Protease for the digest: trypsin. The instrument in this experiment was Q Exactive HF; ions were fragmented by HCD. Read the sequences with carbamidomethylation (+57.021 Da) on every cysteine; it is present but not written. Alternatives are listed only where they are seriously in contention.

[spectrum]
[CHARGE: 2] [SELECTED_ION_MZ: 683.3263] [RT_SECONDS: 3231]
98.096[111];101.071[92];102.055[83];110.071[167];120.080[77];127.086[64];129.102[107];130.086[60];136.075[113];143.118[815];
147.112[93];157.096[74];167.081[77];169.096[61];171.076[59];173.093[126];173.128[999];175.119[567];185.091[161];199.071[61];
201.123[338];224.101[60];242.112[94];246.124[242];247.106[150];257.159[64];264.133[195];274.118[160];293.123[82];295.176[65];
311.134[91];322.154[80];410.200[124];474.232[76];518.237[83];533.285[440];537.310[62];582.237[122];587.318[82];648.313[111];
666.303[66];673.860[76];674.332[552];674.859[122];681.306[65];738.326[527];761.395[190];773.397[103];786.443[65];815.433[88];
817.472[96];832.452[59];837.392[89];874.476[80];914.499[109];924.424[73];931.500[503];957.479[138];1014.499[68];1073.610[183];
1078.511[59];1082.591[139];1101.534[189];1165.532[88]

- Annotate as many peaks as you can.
  102.055 -> Imm-E | 173.128 -> a2 | 175.119 -> y1 | 201.123 -> b2 | 224.101 -> internal-SGP-H2O | 242.112 -> internal-SGP | 322.154 -> y2 | 410.200 -> y7-H2O^2 | 518.237 -> y4-CH4SO | 582.237 -> y4 | 674.332 -> y6-CH4SO | 681.306 -> y5 | 738.326 -> y6 | 773.397 -> y7-CH4SO | 837.392 -> y7 | 924.424 -> y8 | 957.479 -> y9-CH4SO | 1014.499 -> y10-CH4SO | 1078.511 -> y10 | 1101.534 -> y11-CH4SO | 1165.532 -> y11

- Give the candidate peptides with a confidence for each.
  SISGPSVGVMEM[Oxidation]R
Certainty: 0.90
Lower-ranked matches: SISGPSVGVM[Oxidation]EMR, probability 0.10

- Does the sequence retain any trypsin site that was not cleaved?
  There are none.